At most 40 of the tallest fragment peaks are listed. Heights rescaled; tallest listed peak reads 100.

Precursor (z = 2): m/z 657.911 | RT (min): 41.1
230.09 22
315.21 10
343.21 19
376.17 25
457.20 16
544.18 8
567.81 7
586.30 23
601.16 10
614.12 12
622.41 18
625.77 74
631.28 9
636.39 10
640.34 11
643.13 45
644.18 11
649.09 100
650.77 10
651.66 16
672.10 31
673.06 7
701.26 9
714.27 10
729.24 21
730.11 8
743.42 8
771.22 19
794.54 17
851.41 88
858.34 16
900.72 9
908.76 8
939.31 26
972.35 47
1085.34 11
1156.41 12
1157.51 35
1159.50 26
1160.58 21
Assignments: 376.17 -> y1 +K(+229.16), 586.30 -> y3 +PL, 643.13 -> y4 +G, 714.27 -> y5 +A, 771.22 -> y6 +G, 858.34 -> y7 +S, 972.35 -> y8 +N, 343.21 -> b1 +(+229.16)-I, 457.20 -> b2 +N, 544.18 -> b3 +S, 601.16 -> b4 +G, 672.10 -> b5 +A, 729.24 -> b6 +G, 939.31 -> b8 +PL, 315.21 -> a1, 701.26 -> a6, 649.09 -> precursor-18^2, 644.18 -> y4 iso1, 673.06 -> b5 iso1, 730.11 -> b6 iso1
ID: (+229.16)-INSGAGPLK(+229.16)
Chance of being right: 0.99
Lower-ranked matches: nothing close
Molecular formula: C53[13C]8H105N13[15N]2O16
Calculated mass: 1313.8073 Da
Backbone bonds with an ion: 7 of 8
Source protein: Transcription factor SOX-5 (Sox5, P35710)
Position in protein: 422-430
Species: Mus musculus
Precursor neutral mass: 1313.807 Da

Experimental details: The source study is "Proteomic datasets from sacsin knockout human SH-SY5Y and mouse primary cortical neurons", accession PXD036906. The origin of the sample is Mus musculus. The protein sample was treated with trypsin for digestion. Fragment ions were generated by CID. Fragments were measured at unit resolution, so match them within 0.5 m/z.